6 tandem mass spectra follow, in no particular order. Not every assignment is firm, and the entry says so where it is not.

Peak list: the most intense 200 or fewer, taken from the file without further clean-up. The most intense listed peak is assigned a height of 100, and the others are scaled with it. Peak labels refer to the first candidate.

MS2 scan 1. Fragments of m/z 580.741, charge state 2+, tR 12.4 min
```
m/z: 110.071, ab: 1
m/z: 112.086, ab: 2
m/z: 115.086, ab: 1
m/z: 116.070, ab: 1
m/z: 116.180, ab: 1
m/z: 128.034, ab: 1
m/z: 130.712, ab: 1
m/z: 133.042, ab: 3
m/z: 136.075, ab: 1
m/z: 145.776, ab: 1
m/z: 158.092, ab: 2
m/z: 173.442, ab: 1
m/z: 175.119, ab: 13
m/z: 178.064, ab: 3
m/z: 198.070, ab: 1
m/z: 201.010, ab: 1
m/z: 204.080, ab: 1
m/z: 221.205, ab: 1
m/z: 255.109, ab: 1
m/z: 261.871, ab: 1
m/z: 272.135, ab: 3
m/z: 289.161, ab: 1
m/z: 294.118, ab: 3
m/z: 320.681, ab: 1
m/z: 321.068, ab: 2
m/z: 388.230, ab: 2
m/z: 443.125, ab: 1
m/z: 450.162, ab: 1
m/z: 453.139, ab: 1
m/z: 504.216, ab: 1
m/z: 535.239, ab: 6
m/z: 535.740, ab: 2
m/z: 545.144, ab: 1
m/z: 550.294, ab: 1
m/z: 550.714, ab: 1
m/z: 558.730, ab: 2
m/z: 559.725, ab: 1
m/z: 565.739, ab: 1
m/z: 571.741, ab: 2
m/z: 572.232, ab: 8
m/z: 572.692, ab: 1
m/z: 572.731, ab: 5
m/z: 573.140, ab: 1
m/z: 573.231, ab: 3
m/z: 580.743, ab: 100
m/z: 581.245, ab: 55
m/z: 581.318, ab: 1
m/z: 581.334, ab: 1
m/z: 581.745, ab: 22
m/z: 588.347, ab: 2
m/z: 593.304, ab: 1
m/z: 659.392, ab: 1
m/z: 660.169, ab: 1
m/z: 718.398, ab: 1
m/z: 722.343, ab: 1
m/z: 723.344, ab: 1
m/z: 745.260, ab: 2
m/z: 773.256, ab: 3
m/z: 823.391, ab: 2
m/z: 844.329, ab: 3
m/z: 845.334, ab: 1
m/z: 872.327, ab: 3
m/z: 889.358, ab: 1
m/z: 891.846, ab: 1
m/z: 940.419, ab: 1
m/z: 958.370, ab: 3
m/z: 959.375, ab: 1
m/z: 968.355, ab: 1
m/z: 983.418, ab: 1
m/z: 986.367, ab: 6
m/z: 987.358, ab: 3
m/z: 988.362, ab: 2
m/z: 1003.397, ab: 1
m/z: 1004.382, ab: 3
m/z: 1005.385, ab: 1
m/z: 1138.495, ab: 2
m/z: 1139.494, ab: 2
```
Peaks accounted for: 175.12 = y1 +R, 289.16 = y2 +N, 388.23 = y3 +V, 588.35 = y5 +SL, 321.07 = b2 +C[Carbamidomethyl]C[Carbamidomethyl], 573.14 = b4 +TE[Cation:Na], 660.17 = b5 +S, 773.26 = b6 +L, 872.33 = b7 +V, 986.37 = b8 +N, 158.09 = y1-NH3, 272.14 = y2-NH3, 722.34 = y6-NH3, 823.39 = y7-NH3, 983.42 = y8-NH3, 968.36 = b8-H2O, 133.04 = a1, 545.14 = a4, 745.26 = a6, 844.33 = a7, 958.37 = a8, 571.74 = parent-H2O²⁺, 572.23 = parent-NH3²⁺, 580.74 = parent²⁺, 112.09 = R-NH3 immonium, 572.73 = parent-NH3²⁺ 13C, 573.23 = parent-NH3²⁺ 13C2, 581.25 = parent²⁺ 13C, 581.75 = parent²⁺ 13C2, 845.33 = a7 13C, 959.38 = a8 13C
Best match: C[Carbamidomethyl]C[Carbamidomethyl]TESLVNR, carrying a sodium ion in place of a proton (+21.982 Da) at an undetermined site - 90%
Neutral mass: 1159.467 Da

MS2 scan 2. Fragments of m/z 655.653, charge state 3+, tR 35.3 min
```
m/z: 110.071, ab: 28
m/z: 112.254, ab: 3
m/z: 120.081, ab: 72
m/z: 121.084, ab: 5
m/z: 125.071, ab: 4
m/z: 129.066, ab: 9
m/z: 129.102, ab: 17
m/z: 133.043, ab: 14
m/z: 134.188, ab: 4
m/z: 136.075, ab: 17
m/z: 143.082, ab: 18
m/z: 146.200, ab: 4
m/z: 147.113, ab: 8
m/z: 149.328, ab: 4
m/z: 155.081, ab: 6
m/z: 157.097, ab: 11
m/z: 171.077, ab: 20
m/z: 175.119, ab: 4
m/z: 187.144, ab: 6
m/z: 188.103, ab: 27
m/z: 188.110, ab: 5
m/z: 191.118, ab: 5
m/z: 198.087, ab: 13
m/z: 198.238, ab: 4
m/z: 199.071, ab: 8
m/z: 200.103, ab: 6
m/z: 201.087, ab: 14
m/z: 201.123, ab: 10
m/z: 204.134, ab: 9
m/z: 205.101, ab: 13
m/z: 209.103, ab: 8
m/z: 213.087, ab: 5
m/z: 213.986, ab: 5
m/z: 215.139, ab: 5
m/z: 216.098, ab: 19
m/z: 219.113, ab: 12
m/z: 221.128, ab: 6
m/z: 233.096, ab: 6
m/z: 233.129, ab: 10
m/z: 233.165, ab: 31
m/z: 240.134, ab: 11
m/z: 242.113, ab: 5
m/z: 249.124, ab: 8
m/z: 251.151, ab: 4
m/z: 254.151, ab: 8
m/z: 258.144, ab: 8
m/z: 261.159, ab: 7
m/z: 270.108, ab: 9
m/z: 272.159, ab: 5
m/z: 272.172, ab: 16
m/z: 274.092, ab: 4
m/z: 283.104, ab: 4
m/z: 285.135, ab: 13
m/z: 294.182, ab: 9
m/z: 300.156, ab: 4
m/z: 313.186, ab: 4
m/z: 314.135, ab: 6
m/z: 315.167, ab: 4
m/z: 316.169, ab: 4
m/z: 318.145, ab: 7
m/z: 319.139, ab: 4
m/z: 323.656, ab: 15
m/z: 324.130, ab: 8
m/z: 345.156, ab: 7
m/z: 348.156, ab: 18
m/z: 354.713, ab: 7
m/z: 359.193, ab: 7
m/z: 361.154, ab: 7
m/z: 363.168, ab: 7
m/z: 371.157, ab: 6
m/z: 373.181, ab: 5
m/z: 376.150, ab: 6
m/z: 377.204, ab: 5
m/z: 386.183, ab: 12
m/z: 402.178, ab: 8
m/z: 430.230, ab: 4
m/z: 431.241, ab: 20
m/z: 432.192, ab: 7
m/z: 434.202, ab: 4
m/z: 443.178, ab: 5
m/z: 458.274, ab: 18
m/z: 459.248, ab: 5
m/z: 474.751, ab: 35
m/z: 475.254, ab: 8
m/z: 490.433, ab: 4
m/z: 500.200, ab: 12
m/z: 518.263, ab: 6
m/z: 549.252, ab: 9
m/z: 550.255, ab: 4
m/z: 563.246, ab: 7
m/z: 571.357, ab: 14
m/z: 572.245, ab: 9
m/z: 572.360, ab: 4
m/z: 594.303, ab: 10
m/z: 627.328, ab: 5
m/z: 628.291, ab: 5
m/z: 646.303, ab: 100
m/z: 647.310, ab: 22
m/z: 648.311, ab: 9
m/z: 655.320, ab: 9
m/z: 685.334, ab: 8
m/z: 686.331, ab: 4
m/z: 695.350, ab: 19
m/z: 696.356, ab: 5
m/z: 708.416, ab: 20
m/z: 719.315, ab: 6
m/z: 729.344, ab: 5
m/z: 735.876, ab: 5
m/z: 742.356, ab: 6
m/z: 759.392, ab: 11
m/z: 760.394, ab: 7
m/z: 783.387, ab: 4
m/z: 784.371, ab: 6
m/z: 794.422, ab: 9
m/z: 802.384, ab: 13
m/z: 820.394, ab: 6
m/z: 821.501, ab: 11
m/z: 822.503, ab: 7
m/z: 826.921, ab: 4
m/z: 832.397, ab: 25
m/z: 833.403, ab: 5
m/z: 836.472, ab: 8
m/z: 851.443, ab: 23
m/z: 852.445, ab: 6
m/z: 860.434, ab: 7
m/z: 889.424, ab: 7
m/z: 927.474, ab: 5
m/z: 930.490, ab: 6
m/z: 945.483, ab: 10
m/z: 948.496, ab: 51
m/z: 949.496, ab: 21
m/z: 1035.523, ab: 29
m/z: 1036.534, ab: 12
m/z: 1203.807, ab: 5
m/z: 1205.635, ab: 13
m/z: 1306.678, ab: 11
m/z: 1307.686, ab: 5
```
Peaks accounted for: 147.11 = y1 +K, 377.20 = y3 +TE, 549.25 = y4 +D[Carbamidomethyl], 646.30 = y5 +P, 323.66 = y5²⁺, 759.39 = y6 +L, 860.43 = y7 +T, 802.38 = y13²⁺, 261.16 = b2 +LF, 359.19 = b6²⁺, 832.40 = b7 +D, 945.48 = b8 +I, 129.10 = y1-H2O, 258.14 = y2-H2O, 628.29 = y5-H2O, 742.36 = y6-NH3, 927.47 = b8-H2O, 233.17 = a2, 300.16 = int ADI, 324.13 = int HAD, 371.16 = int PD[Carbamidomethyl]T, 386.18 = int TFH, 500.20 = int PD[Carbamidomethyl]TE, 110.07 = H immonium, 120.08 = F immonium, 133.04 = C(cam) immonium, 121.08 = F immonium 13C, 550.26 = y4 13C, 647.31 = y5 13C, 648.31 = y5 13C2, 760.39 = y6 13C, 833.40 = b7 13C
Best match: LFTFHADIC[Carbamidomethyl]TLPD[Carbamidomethyl]TEK - 75% or something unlisted - 25%
Neutral mass: 1963.937 Da

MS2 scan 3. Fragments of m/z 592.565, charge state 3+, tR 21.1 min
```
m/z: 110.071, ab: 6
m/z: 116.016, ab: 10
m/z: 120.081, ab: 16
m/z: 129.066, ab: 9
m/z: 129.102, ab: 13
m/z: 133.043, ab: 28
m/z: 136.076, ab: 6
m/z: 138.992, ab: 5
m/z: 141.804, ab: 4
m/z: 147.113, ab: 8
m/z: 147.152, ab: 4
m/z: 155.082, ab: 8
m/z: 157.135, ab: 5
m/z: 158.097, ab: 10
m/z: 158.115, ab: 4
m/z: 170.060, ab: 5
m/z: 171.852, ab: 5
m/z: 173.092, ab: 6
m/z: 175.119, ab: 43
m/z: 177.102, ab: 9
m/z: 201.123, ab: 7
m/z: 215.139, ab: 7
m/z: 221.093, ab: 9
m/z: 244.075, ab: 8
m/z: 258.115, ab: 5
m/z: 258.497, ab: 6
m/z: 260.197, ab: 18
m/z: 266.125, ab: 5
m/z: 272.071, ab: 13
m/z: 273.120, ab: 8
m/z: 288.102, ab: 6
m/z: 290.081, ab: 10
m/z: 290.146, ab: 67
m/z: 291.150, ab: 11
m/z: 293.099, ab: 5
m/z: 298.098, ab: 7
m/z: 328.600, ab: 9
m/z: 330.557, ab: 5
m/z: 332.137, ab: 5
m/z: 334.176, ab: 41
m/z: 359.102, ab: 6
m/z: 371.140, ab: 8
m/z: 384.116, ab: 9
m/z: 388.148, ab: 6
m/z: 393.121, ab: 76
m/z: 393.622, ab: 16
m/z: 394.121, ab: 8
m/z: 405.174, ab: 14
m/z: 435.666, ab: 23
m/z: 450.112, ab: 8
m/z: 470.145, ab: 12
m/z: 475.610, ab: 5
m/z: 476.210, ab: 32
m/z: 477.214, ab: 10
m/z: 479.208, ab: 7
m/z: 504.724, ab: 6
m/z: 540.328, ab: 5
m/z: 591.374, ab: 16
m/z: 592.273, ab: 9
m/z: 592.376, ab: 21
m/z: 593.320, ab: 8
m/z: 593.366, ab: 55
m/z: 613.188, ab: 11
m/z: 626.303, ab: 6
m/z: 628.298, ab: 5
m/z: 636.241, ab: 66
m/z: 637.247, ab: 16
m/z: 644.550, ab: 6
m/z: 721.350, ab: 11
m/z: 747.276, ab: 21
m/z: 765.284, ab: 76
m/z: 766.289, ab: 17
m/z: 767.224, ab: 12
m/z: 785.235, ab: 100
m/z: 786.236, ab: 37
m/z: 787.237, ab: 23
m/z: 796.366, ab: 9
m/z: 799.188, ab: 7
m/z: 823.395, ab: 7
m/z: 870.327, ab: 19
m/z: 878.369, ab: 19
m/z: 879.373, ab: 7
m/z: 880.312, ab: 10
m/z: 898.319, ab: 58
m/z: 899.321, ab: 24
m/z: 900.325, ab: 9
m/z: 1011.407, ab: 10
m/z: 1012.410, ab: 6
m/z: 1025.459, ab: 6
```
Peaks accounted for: no assignments
Best match: unidentified
Neutral mass: 1774.673 Da

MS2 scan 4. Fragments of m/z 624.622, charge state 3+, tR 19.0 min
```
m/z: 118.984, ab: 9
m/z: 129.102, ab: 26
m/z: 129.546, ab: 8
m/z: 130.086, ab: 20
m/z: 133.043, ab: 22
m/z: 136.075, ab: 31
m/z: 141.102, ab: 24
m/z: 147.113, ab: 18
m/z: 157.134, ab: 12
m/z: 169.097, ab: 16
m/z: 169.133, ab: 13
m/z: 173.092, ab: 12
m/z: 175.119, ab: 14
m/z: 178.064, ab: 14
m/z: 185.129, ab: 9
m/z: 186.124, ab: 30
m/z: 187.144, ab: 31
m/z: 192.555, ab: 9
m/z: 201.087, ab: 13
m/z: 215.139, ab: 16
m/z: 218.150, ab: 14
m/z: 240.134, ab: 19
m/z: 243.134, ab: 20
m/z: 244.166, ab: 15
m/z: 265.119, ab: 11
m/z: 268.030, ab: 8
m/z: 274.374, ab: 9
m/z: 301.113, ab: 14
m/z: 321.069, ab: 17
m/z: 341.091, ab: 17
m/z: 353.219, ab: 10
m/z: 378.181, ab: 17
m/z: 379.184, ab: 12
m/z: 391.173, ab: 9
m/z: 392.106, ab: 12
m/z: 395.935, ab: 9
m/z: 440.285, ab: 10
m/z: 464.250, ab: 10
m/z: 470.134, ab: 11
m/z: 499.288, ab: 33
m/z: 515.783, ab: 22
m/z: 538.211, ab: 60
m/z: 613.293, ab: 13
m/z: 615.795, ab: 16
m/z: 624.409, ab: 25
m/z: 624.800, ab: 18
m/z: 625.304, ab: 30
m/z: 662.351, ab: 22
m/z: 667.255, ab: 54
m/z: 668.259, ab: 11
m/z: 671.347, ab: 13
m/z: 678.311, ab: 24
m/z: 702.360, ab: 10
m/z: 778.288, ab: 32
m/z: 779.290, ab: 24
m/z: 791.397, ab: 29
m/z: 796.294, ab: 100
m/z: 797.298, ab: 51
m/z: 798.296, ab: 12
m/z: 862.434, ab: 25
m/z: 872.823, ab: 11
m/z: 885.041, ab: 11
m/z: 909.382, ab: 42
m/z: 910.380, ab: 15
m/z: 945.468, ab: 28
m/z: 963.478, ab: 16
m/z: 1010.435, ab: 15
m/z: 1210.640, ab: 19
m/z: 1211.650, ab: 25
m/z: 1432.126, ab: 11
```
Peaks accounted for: 147.11 = y1 +K, 218.15 = y2 +A, 378.18 = y3 +C[Carbamidomethyl], 538.21 = y4 +C[Carbamidomethyl], 667.26 = y5 +E, 796.29 = y6 +E, 909.38 = y7 +L, 1010.44 = y8 +T, 185.13 = b2 +LA, 499.29 = b4 +K[Carbamidomethyl]E, 662.35 = b5 +Y, 791.40 = b6 +E, 862.43 = b7 +A, 963.48 = b8 +T, 129.10 = y1-H2O, 130.09 = y1-NH3, 778.29 = y6-H2O, 353.22 = b3-NH3, 945.47 = b8-H2O, 157.13 = a2, 173.09 = int AT, 187.14 = int TL-CO, 201.09 = int EA, 215.14 = int TL, 243.13 = int LE, 321.07 = int C[Carbamidomethyl]C[Carbamidomethyl], 392.11 = int C[Carbamidomethyl]C[Carbamidomethyl]A, 133.04 = C(cam) immonium, 136.08 = Y immonium, 668.26 = y5 13C, 779.29 = y6-H2O 13C, 797.30 = y6 13C, 798.30 = y6 13C2, 910.38 = y7 13C
Best match: LAK[Carbamidomethyl]EYEATLEEC[Carbamidomethyl]C[Carbamidomethyl]AK - 45% or LAKE[Carbamidomethyl]YEATLEEC[Carbamidomethyl]C[Carbamidomethyl]AK - 15% or [Carbamidomethyl]-LAKEYEATLEEC[Carbamidomethyl]C[Carbamidomethyl]AK - 10% or something unlisted - 30%
Neutral mass: 1870.844 Da

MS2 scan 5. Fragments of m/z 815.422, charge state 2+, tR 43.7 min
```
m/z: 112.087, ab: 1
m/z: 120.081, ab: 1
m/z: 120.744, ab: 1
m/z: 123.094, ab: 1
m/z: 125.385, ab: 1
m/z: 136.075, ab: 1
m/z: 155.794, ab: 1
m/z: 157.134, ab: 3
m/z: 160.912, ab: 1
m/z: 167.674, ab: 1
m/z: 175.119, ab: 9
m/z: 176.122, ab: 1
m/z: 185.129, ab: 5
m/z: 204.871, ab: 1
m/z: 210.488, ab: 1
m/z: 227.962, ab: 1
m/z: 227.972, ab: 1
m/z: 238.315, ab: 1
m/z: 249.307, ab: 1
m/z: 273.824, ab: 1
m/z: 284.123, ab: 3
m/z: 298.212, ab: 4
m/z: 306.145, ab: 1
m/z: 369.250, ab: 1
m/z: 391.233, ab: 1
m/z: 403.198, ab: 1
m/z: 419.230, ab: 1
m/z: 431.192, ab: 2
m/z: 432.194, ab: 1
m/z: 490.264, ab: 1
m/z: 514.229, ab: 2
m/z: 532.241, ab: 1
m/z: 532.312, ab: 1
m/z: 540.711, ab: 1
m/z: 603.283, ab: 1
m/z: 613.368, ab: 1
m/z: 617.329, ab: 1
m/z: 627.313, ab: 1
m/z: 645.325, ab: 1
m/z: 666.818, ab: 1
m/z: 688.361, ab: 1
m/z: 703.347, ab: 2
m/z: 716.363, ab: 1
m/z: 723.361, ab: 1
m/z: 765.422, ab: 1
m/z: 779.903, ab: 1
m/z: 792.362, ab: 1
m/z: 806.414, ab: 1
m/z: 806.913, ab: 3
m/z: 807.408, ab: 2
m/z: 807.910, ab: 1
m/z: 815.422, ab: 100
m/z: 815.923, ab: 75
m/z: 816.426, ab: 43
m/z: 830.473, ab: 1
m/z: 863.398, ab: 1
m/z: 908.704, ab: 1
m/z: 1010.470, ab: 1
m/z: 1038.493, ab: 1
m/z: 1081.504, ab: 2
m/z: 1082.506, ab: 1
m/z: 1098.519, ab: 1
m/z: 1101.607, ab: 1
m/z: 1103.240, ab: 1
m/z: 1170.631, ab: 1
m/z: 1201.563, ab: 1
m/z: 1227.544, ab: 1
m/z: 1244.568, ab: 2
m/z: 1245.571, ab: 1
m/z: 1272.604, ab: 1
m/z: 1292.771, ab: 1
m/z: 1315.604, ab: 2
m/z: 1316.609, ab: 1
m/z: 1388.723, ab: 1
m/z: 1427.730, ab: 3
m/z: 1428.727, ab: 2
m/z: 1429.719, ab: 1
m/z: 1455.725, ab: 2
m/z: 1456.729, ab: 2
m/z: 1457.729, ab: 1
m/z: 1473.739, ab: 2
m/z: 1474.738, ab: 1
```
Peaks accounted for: 175.12 = y1 +R, 666.82 = y12²⁺, 723.36 = y13²⁺ +L, 779.90 = y14²⁺ +L, 185.13 = b2 +AL, 298.21 = b3 +L, 369.25 = b4 +A, 532.31 = b5 +Y, 1455.73 = b14, 792.36 = y7-NH3, 863.40 = y8-NH3, 1010.47 = y9-NH3, 1081.50 = y10-NH3, 1244.57 = y11-NH3, 1315.60 = y12-NH3, 157.13 = a2, 1427.73 = a14, 806.41 = parent-H2O²⁺, 806.91 = parent-NH3²⁺, 815.42 = parent²⁺, 306.15 = int AYA, 419.23 = int LAYA, 112.09 = R-NH3 immonium, 120.08 = F immonium, 136.08 = Y immonium, 176.12 = y1 13C, 807.41 = parent-NH3²⁺ 13C, 807.91 = parent-NH3²⁺ 13C2, 815.92 = parent²⁺ 13C, 816.43 = parent²⁺ 13C2, 1082.51 = y10-NH3 13C, 1245.57 = y11-NH3 13C, 1316.61 = y12-NH3 13C, 1428.73 = a14 13C, 1429.72 = a14 13C2, 1456.73 = b14 13C, 1457.73 = b14 13C2
Best match: ALLAYAFALAGNQER and a sodium ion in place of a proton (+21.982 Da), position not fixed by the fragments - 40% or something unlisted - 60%
Neutral mass: 1628.829 Da

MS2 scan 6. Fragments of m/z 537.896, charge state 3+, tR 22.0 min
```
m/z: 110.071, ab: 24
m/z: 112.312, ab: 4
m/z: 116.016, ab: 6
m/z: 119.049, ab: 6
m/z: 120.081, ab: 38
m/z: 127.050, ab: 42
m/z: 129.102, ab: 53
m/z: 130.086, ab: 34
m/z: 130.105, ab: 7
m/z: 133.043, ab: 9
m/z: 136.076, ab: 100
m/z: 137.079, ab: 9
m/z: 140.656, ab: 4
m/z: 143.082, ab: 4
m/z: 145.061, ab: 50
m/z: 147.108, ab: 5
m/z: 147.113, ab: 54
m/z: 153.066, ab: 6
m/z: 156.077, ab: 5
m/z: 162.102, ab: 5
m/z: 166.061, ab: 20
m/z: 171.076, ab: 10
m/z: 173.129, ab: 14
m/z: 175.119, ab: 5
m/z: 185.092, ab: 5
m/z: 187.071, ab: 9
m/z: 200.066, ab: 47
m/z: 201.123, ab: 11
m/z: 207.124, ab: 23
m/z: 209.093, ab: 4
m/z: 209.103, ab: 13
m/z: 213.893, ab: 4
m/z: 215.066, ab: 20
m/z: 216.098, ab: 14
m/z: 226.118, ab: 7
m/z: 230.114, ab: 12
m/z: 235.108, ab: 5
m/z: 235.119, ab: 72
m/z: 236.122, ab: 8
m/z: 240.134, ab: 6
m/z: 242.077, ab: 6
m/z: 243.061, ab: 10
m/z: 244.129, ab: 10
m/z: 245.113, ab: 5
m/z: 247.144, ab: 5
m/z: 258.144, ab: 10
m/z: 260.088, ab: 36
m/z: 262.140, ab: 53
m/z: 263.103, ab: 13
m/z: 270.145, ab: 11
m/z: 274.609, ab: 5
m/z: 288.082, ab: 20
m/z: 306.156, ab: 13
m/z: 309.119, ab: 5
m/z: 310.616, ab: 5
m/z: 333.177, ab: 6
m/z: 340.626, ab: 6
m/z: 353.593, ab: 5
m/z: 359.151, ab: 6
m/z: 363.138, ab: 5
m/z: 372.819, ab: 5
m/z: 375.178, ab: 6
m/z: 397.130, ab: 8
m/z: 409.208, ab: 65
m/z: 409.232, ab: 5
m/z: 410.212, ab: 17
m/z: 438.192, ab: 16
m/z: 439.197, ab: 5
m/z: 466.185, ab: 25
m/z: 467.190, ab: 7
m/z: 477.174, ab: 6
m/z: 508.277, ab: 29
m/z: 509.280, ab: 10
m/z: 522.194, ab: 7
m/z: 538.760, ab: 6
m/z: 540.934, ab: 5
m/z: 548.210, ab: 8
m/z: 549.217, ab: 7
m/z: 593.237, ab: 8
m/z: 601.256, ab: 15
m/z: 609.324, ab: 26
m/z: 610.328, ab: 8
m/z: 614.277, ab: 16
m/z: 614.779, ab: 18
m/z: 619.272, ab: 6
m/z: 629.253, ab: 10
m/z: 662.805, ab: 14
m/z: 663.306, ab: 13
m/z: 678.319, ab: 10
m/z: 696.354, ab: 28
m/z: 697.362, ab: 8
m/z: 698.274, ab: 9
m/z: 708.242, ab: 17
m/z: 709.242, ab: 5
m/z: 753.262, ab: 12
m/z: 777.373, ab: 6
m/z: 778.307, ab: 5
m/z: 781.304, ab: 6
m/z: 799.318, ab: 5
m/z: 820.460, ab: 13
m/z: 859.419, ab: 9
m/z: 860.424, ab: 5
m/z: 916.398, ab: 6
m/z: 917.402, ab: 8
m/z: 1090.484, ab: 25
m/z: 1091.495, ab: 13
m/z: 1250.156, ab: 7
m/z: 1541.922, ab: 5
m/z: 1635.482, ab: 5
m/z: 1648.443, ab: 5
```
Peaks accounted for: 147.11 = y1 +K, 262.14 = y2 +D, 409.21 = y3 +F, 508.28 = y4 +V, 609.32 = y5 +T, 696.35 = y6 +S, 859.42 = y7 +Y, 1090.48 = y9 +AC[Carbamidomethyl], 614.28 = y10²⁺ +H, 662.81 = y11²⁺ +P, 288.08 = b2 +[Carbamidomethyl]-DD, 522.19 = b4 +PH, 593.24 = b5 +A, 753.26 = b6 +C[Carbamidomethyl], 129.10 = y1-H2O, 130.09 = y1-NH3, 244.13 = y2-H2O, 245.11 = y2-NH3, 145.06 = a1, 260.09 = a2, 173.13 = int TV-CO, 201.12 = int TV, 207.12 = int PH-CO, 209.10 = int HA, 235.11 = int FD-CO, 235.12 = int PH, 247.14 = int VF, 263.10 = int FD, 306.16 = int PHA, 466.19 = int PHAC[Carbamidomethyl], 629.25 = int PHAC[Carbamidomethyl]Y, 110.07 = H immonium, 120.08 = F immonium, 133.04 = C(cam) immonium, 136.08 = Y immonium, 130.11 = y1-H2O 13C, 137.08 = Y immonium 13C, 236.12 = int PH 13C, 410.21 = y3 13C, 467.19 = int PHAC[Carbamidomethyl] 13C, 509.28 = y4 13C, 610.33 = y5 13C, 614.78 = y10²⁺ 13C, 663.31 = y11²⁺ 13C, 697.36 = y6 13C, 860.42 = y7 13C, 1091.50 = y9 13C
Best match: [Carbamidomethyl]-DDPHAC[Carbamidomethyl]YSTVFDK - 40% or DD[Carbamidomethyl]PHAC[Carbamidomethyl]YSTVFDK - 20% or D[Carbamidomethyl]DPHAC[Carbamidomethyl]YSTVFDK - 15% or something unlisted - 25%
Neutral mass: 1610.666 Da

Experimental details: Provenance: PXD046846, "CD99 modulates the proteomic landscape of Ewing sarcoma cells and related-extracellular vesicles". Source organism: Homo sapiens. Peptides were generated by digestion with trypsin. Data acquired on Q Exactive.